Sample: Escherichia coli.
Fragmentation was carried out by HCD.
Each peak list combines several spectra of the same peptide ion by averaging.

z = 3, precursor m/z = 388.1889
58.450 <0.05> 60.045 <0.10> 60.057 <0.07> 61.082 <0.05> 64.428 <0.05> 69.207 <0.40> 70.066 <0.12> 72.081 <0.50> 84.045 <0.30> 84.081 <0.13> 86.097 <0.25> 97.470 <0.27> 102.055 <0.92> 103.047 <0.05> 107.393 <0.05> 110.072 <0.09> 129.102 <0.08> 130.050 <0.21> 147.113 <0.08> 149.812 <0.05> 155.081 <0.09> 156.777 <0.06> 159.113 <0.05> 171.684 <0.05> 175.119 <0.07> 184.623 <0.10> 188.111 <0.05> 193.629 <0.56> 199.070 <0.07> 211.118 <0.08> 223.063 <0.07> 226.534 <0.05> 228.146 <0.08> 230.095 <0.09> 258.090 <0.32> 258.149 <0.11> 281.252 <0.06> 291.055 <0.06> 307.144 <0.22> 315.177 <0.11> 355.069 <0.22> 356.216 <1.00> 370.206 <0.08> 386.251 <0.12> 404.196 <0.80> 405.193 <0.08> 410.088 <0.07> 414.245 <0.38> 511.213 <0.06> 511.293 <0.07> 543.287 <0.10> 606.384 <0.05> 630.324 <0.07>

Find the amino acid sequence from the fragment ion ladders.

Taking the precursor at m/z 388.1889 with its charge of 3+, we get a neutral mass of 1161.545 Da.

In the y series, reading runs from the C-terminus and begins at water plus a proton (19.018):
y1 147.113: +128.095 = K
y 307.144: +160.031 = a gap consistent with C + G
y 404.196: +97.052 = P
Gap between the last y ion and the whole peptide (MH+): 758.36 = a gap, left open

The b-ion series, read from the N-terminus, with a start of 1.007 (one proton):
b2 228.146: +227.139 = a gap consistent with A + R, or L/I + N, or Q + V
b3 315.177: +87.031 = S
b4 414.245: +99.068 = V
b5 543.287: +129.042 = E
b6 630.324: +87.037 = S

Given the precursor mass, the b ion at 630.324 and the y ion at 404.196 break bonds that are 129.04 apart: E

These steps get as far as [227.139]SVESEP[160.031]K, leaving the gaps open.

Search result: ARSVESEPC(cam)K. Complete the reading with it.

AR accounts for the 227.139 gap (calc. 227.138).
C(cam) accounts for the 160.031 gap (calc. 160.031).
The peptide's calculated mass is 1161.545 Da.

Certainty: confident, 99%
Explained peaks:
| m/z | ion |
|---|---|
| 60.045 | imm. S |
| 70.066 | imm. P |
| 72.081 | imm. V |
| 84.045 | imm. E-H2O |
| 84.081 | imm. K-NH3 |
| 102.055 | imm. E |
| 129.102 | y1-H2O |
| 147.113 | y1 |
| 211.118 | b2-NH3 |
| 228.146 | b2 |
| 307.144 | y2 |
| 315.177 | b3 |
| 386.251 | a4 |
| 404.196 | y3 |
| 405.193 | y3 13C |
| 414.245 | b4 |
| 543.287 | b5 |
| 630.324 | b6 |